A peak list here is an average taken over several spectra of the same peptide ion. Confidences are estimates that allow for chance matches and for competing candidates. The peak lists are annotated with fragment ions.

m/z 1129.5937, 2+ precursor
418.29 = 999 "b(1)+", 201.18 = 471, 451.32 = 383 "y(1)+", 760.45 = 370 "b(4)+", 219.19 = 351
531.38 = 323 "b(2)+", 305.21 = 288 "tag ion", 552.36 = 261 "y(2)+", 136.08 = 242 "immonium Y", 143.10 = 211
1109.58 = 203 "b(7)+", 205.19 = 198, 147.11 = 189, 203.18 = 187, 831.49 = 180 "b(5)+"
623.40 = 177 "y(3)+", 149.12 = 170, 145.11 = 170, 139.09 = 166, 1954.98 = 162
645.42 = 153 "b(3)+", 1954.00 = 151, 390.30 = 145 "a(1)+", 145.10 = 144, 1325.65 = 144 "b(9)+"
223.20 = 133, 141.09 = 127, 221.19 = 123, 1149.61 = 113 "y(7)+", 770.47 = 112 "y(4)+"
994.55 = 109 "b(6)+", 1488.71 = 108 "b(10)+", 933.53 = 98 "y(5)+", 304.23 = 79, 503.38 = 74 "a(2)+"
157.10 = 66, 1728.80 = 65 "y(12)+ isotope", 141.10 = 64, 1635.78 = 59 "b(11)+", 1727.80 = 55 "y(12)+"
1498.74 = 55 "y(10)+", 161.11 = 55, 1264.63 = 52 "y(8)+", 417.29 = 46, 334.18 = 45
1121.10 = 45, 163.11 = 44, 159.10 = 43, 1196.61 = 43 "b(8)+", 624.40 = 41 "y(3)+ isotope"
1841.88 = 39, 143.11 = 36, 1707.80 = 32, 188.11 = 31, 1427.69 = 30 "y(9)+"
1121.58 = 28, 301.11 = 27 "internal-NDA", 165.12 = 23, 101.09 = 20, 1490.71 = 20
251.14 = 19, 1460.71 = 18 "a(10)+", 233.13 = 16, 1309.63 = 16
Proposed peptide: (itraq8)-LINDAYDSEYFATK(itraq8)
Match confidence: 99%
Modifications: an iTRAQ 8-plex tag on the N-terminus and an iTRAQ 8-plex tag on K14; Calculated mass: 2257.1728 Da; Explained intensity: 57%; Cleavages seen: 13 of 13; Protein match: Glycerol kinase (glpK, P0A6F3); Protein positions: 323-336; Species: Escherichia coli; Stretches of unproven order: none

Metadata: The biological material was derived from Escherichia coli. Acquired with HCD fragmentation.